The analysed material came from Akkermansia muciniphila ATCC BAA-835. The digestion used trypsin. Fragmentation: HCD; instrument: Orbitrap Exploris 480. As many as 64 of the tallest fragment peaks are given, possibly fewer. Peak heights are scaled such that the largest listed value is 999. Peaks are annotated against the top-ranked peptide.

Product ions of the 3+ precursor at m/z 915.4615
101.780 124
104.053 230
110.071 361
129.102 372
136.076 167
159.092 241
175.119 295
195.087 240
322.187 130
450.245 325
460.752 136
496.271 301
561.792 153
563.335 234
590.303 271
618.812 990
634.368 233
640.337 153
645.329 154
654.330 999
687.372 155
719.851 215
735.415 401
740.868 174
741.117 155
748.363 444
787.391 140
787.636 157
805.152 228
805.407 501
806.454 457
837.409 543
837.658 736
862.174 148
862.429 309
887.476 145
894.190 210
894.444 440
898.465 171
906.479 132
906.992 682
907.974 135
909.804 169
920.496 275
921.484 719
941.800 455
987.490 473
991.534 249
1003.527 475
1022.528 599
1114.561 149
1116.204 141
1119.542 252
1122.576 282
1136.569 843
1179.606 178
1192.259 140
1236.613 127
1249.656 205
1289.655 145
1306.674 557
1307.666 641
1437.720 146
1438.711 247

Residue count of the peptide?
Peptide length = 26 residues.

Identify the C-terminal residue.
Arginine (R).

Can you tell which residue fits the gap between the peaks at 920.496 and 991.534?
Spacing 71.038 -> alanine (A), residue mass 71.037.

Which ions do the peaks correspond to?
y1 +R = 175.119, y2 +F = 322.187, y3 +Q = 450.245, y5 +AI = 634.368, y6 +T = 735.415, y7 +A = 806.454, y8 +D = 921.484, y9 +T = 1022.528, y10 +N = 1136.569, y11 +L = 1249.656, y12 +G = 1306.674, y13 +M = 1437.720, b2 +GH = 195.087, b8 = 920.496, b8 2+ = 460.752, b9 +A = 991.534, b9 2+ = 496.271, b10 +M = 1122.576, b10 2+ = 561.792, b11 +G = 1179.606, b11 2+ = 590.303, b12 +G = 1236.613, b12 2+ = 618.812, b13 +A = 1307.666, b13 2+ = 654.330, b14 2+ +M = 719.851, b15 2+ +G = 748.363, y10-NH3 = 1119.542, b13-H2O = 1289.655, b13-H2O 2+ = 645.329, imm M = 104.053, imm H = 110.071

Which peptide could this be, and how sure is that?
GHIVREIDAMGGAMGLNTDATAIQFR, 0.99